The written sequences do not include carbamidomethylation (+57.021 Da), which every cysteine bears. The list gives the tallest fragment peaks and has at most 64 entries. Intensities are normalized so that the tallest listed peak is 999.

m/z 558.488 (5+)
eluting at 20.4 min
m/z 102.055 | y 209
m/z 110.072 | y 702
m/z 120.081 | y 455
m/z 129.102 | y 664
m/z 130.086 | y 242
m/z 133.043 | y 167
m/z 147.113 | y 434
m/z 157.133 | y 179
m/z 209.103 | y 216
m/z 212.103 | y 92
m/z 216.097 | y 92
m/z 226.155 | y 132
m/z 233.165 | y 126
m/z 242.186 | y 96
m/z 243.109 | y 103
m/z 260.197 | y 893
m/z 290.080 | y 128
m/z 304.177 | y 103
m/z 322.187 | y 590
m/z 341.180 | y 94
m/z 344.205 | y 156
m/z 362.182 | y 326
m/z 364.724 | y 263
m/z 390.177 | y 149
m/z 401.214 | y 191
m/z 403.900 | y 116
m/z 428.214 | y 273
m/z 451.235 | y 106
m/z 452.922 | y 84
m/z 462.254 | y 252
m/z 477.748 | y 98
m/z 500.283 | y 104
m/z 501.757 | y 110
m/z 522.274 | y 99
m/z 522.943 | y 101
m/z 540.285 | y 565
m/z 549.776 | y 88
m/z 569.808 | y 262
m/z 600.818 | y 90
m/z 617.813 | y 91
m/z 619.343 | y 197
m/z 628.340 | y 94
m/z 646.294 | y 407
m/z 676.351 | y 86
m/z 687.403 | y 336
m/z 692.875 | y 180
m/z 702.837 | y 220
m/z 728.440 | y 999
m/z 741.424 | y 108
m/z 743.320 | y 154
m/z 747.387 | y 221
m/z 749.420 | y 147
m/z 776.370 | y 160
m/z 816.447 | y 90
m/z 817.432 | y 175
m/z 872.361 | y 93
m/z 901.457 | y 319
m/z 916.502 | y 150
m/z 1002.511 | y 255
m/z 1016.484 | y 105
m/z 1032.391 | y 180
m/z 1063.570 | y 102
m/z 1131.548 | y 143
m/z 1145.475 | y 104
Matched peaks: y2 260.197, imm(H) 110.072, y1-H2O 129.102, b3 322.187, imm(F) 120.081, y1 147.113, y11++ 646.294, y6 687.403, internal PKSD 428.214, b10++ 569.808, y9 1002.511, y4 462.254, y1-NH3 130.086, y12++ 702.837, internal AH 209.103, imm(E) 102.055, b11++ 619.343, b12++ 692.875, a2 157.133, imm(C(cam)) 133.043, y13++ 776.370, y6++ 344.205, b13++ 749.420, y10 1131.548, internal KP 226.155, internal CE 290.080, y9++ 501.757, b3-H2O 304.177, y2-H2O 242.186, internal PKD 341.180, internal PN 212.103, y7 816.447
Proposed peptides: {"LAHPNKPKDHVFLCEGEEPKSDLK": "99%"}
PTMs: only the fixed ones
Elemental formula: C123H194N34O38S
Calculated mass: 2787.4014 Da
Explained intensity: 60%
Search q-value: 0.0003
Protein: Jupiter microtubule associated homolog 2 (JPT2, Q9H910)
Residues: 105-128
Organism: Homo sapiens
Order not shown by the fragments: L1-H3, P4-H10, G16-E17, P19-K20, S21-D22

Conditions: The sample material stems from Homo sapiens. Sample details: material: right atrium biopsy; clinical group: mitral valve regurgitation; fraction: 6. Proteins were subjected to digestion with trypsin. For these measurements the instrument was Q Exactive and fragmentation was done by HCD.